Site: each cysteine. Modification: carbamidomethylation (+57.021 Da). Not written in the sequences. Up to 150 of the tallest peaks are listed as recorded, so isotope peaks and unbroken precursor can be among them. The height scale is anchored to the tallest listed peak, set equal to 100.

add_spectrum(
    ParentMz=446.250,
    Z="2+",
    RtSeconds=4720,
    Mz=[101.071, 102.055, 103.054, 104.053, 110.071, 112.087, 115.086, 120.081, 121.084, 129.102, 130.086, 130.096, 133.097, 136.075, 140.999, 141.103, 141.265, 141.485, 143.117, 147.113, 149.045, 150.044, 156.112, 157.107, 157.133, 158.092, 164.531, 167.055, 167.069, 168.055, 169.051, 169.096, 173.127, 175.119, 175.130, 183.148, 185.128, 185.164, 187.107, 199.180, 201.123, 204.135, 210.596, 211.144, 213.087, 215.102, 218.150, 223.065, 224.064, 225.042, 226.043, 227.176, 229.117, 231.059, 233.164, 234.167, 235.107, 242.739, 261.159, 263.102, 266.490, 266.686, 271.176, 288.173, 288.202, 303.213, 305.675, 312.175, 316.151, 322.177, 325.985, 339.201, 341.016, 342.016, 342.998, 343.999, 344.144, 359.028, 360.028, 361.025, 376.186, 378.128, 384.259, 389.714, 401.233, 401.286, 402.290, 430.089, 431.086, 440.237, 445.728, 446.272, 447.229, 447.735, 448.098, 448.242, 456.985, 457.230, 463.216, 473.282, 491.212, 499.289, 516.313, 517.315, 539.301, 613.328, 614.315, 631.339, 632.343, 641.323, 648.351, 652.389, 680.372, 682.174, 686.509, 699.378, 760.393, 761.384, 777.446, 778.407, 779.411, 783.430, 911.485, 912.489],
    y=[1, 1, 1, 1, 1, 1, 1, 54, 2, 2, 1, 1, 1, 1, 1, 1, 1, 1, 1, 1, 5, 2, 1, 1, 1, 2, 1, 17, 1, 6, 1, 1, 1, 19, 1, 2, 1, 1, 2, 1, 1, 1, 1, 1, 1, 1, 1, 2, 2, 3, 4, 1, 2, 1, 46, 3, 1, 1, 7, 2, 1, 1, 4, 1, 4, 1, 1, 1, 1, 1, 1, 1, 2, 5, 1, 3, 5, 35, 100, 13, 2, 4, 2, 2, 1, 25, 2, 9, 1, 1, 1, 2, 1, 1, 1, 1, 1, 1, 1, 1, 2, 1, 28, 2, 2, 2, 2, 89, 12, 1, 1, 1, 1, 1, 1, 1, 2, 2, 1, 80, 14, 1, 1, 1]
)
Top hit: IFDDLLR (confident)
PTMs: none
Elemental formula: C41H66N10O12
Bonds covered: 6 of 6
From protein: Uncharacterized protein (MARPO_2755s0001, A0A2R6VXN4)
Protein positions: 100-106
Species: Marchantia polymorpha
Order not fixed by the main ion series: none
Fragment matches: imm(R-17) (112.087) | imm(F) (120.081) | imm(F) M+1 (121.084) | y1-18 (157.107) | y1-17 (158.092) | y1 (175.119) | int. LL-28 (199.180) | int. DL-28 (201.123) | int. LL (227.176) | int. DL (229.117) | int. DD (231.059) | a2 (233.164) | a2 M+1 (234.167) | int. FD-28 (235.107) | b2 (261.159) | int. FD (263.102) | y2-17 (271.176) | y2 (288.202) | int. DDL (344.144) | b3 (376.186) | int. FDD (378.128) | y3-17 (384.259) | y3 (401.286) | y3 M+1 (402.290) | int. DDLL (457.230) | a4 (463.216) | b4 (491.212) | y4-17 (499.289) | y4 (516.313) | y4 M+1 (517.315) | y5-18 (613.328) | y5-17 (614.315) | y5 (631.339) | y5 M+1 (632.343) | y6-18 (760.393) | y6-17 (761.384) | y6 (778.407) | y6 M+1 (779.411)

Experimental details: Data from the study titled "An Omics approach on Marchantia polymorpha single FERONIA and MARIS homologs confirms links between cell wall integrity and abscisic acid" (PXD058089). Taxon: Marchantia polymorpha. Sample details: run type: fraction series; material: thallus with rhizoids; pooled conditions: Tak-1, Tak-2, Mpfer-1, Mpmri-1; extract: strong cation exchange fractionation; fraction: SCX fraction 8. Proteolysis was carried out with trypsin. Instrument: Q Exactive Plus (fragmentation by HCD).